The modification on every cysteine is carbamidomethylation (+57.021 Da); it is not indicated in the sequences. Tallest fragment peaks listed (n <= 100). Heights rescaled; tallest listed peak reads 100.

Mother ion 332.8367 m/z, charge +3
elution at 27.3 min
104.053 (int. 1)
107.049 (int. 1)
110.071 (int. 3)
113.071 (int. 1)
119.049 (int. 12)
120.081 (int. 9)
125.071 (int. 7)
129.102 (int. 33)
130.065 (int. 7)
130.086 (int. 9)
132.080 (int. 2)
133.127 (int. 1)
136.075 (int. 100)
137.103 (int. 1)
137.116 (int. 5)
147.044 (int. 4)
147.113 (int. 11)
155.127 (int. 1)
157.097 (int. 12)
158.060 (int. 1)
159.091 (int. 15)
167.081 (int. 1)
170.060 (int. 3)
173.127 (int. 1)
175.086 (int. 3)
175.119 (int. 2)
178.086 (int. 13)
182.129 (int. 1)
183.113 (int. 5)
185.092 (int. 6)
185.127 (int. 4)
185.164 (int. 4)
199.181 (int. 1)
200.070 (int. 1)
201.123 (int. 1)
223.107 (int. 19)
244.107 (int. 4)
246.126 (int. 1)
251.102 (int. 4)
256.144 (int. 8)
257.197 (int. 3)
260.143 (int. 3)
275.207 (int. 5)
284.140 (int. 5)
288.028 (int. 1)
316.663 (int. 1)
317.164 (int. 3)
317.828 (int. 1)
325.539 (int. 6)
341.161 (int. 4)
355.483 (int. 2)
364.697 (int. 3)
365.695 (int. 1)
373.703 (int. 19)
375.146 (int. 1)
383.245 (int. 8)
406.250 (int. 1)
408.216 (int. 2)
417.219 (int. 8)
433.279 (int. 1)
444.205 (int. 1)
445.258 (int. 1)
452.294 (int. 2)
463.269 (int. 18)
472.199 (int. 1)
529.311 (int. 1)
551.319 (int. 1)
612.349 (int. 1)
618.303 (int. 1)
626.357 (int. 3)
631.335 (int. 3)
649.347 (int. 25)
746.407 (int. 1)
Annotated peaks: 136.08: Y immonium; 129.10: y_1-H2O; 649.35: y_5; 223.11: a_2; 373.70: y_6++; 463.27: y_4; 159.09: W immonium; 157.10: internal-SP-CO; 147.11: y_1; 130.09: y_1-NH3; 417.22: y_7++; 256.14: internal-PW-CO; 185.09: internal-SP; 275.21: y_2; 284.14: internal-PW; 341.16: internal-PWG; 244.11: internal-WG; 251.10: b_2; 260.14: internal-MK; 257.20: y_2-H2O; 317.16: internal-GMK; 408.22: y_7-H2O++; 104.05: M immonium; 445.26: y_4-H2O; 167.08: internal-SP-H2O; 316.66: y_5-NH3++; 746.41: y_6; 375.15: internal-WGM; 406.25: y_3; 472.20: internal-PWGM
Peptide call: YSPWGMKK (99%)
Chemical formula: C47H69N11O11S | Theoretical neutral mass: 995.4899 Da | Mass error: -1.6 ppm | Cleavages seen: 7 of 7 | Protein: TRAF3-interacting JNK-activating modulator (TRAF3IP3, Q9Y228) | Residues the ladder does not order: none

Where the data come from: Taxon: Homo sapiens. Conditions of this sample: extract: whole proteome; method: triplex SILAC (light/medium/heavy), basic reversed-phase fractionation, Q Exactive; silac mix: light lenalidomide 1 uM, medium lenalidomide 10 uM, heavy DMSO; fraction: 08. Proteins were proteolysed with trypsin. The data were collected using HCD fragmentation.